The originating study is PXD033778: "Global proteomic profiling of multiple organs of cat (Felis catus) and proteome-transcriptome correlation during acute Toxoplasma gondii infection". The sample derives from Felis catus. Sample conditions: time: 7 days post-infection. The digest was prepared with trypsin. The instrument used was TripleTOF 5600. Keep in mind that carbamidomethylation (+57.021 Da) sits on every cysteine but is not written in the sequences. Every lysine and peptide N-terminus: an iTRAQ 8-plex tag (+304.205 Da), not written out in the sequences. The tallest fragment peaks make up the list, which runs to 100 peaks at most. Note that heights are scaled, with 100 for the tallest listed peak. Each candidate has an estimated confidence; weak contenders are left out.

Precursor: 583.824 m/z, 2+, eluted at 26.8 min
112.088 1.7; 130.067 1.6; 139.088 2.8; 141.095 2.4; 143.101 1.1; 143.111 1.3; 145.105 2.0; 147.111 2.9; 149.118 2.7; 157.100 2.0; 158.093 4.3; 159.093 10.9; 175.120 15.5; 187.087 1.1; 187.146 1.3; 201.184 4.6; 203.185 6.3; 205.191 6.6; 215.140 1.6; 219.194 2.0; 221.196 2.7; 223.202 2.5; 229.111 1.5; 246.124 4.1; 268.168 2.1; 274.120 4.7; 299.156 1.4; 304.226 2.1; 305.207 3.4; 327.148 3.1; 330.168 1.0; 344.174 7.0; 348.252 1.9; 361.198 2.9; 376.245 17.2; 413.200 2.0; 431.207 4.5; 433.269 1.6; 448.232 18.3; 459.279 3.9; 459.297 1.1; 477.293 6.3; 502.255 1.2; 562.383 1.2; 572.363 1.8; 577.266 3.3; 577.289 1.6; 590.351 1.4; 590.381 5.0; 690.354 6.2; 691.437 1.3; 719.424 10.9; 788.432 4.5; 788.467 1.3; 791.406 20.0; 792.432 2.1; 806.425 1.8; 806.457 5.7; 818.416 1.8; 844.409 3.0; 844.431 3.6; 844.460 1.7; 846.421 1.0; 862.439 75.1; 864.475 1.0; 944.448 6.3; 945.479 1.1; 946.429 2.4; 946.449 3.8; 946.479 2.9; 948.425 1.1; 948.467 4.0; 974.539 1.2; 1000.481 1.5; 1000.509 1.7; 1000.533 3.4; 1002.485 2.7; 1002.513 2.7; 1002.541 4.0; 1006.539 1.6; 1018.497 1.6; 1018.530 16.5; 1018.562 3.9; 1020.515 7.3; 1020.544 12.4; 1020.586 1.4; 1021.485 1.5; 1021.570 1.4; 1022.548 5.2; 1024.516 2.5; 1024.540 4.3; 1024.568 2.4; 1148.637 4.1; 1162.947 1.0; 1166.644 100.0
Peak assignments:
112.088,imm(R-NH3)
158.093,y1-NH3
159.093,imm(W)
175.120,y1
330.168,LES internal
344.174,y2-NH3
348.252,a1
361.198,y2
376.245,b1
431.207,y3-NH3
448.232,y3
459.279,b2-H2O
477.293,b2
562.383,a3
572.363,b3-H2O
577.266,y4
590.381,b3
690.354,y5
719.424,b4
788.432,b5-H2O
791.406,y6
806.457,b5
974.539,b6-H2O
1166.644,precursor
Putative peptide: ATLESWR
Confidence in the match: 99%
Mods: only the fixed ones
Molecular formula: C45[13C]7H83N14[15N]O15
Share of listed intensity explained: 48%
Bonds covered: 6 of 6
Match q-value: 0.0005
Protein match: VWFD domain-containing protein (FCGBP, A0ABI8AHQ9)
Organism: Felis catus
Precursor neutral mass: 1165.633 Da
Residues whose order the peaks leave open: none